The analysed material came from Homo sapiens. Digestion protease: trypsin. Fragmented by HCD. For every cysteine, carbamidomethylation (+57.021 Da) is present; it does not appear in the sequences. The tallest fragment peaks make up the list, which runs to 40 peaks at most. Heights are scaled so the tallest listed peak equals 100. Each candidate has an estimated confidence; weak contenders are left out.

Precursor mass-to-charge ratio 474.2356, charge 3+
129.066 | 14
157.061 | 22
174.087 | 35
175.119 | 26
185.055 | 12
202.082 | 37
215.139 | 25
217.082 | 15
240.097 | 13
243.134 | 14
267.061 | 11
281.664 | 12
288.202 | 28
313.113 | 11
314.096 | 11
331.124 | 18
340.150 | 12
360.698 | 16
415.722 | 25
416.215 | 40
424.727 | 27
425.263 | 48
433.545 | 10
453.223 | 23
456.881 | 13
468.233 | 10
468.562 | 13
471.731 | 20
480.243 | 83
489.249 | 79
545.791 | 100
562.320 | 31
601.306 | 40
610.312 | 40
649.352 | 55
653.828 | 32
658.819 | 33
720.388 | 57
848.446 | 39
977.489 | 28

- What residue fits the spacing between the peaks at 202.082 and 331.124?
  Here the gap is 129.042, a match for glutamine (Q) with deamidation with its residue mass of 129.043.

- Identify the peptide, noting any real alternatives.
  NSQ[+0.9840]IEQASHHLR - 0.99

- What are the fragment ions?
  545.79 y9^2+, 480.24 y8-18^2+, 489.25 y8^2+, 720.39 y6, 649.35 y5, 425.26 y3, 416.22 y7-17^2+, 601.31 y10-18^2+, 610.31 y10^2+, 848.45 y7, 202.08 b2, 174.09 a2, 653.83 y11^2+, 562.32 y4, 288.20 y2, 977.49 y8, 424.73 y7^2+, 175.12 y1, 215.14 int. Q[+0.9840]I-28, 415.72 y7-18^2+, 331.12 b3, 360.70 y6^2+, 217.08 int. SQ[+0.9840], 243.13 int. Q[+0.9840]I, 468.56 precursor-17^3+, 185.06 b2-17, 281.66 y4^2+, 313.11 b3-18, 314.10 b3-17, 468.23 precursor-18^3+

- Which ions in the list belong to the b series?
  b2 and b3.

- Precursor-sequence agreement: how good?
  m/z (calc) = 474.2358; error = -0.4 ppm.